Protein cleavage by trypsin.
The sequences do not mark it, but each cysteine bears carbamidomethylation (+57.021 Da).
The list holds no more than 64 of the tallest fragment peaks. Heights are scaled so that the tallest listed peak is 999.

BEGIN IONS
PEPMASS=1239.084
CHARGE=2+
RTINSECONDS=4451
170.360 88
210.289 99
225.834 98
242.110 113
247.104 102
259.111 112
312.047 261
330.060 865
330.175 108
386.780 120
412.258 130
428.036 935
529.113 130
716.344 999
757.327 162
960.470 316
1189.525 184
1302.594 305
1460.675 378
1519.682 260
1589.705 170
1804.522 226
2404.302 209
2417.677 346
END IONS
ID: ATSSDLAEIESALNDMIANNQNR, probability 60%
Precursor neutral mass: 2476.153 Da
Identified fragments: b3-H2O+ = 242.110; y6+ = 716.344; b8-H2O+ = 757.327; y8+ = 960.470; y10+ = 1189.525; y11+ = 1302.594; y13+ = 1460.675; y14+ = 1589.705